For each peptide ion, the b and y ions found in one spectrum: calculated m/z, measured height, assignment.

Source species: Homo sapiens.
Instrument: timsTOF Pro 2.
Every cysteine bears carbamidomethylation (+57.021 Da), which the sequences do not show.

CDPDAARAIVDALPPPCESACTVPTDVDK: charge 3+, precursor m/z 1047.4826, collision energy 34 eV
	628.290  52% "b(12)^2"
	674.336  13% "y(6)"
	684.832  29% "b(13)^2"
	733.359  25% "b(14)^2"
	874.452  28% "y(8)"
	886.895  100% "y(16)^2"
	978.956  31% "y(18)^2"
	1036.469  29% "y(19)^2"
	1234.056  19% "b(23)^2"
	1321.594  36% "y(12)"
	1368.658  23% "b(13)"

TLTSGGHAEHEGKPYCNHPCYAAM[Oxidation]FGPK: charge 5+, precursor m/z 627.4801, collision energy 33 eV
	363.182  4% "b(8)^2"
	448.255  33% "y(4)"
	496.233  61% "b(10)^2"
	530.733  29% "y(9)^2"
	579.260  70% "y(10)^2"
	589.265  37% "b(12)^2"
	647.789  36% "y(11)^2"
	653.313  45% "b(13)^2"
	737.365  36% "y(7)"
	866.357  67% "y(14)^2"
	900.428  17% "y(8)"
	914.884  100% "y(15)^2"
	978.931  35% "y(16)^2"
	1007.442  51% "y(17)^2"
	1060.459  16% "y(9)"
	1071.963  39% "y(18)^2"
	1157.512  20% "y(10)"
	1234.529  4% "b(22)^2"
	1294.571  14% "y(11)"

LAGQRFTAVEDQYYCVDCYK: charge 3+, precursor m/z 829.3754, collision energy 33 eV
	310.176  23% "y(2)"
	422.670  55% "y(6)^2"
	423.235  30% "b(8)^2"
	470.207  23% "y(3)"
	472.769  26% "b(9)^2"
	504.202  29% "y(7)^2"
	537.291  6% "b(10)^2"
	585.234  22% "y(4)"
	585.733  31% "y(8)^2"
	594.804  21% "b(11)^2"
	649.763  24% "y(9)^2"
	658.833  26% "b(12)^2"
	673.378  23% "b(6)"
	684.302  48% "y(5)"
	740.365  30% "b(13)^2"
	774.426  32% "b(7)"
	821.332  7% "y(12)^2"
	821.897  20% "b(14)^2"
	844.333  100% "y(6)"
	845.463  34% "b(8)"
	901.912  22% "b(15)^2"
	944.531  26% "b(9)"
	951.446  22% "b(16)^2"
	1007.396  33% "y(7)"
	1008.960  13% "b(17)^2"
	1073.574  35% "b(10)"
	1151.499  28% "y(18)^2"
	1170.459  20% "y(8)"
	1188.601  20% "b(11)"
	1298.518  3% "y(9)"
	1316.659  18% "b(12)"
	1479.723  14% "b(13)"
	1542.588  16% "y(11)"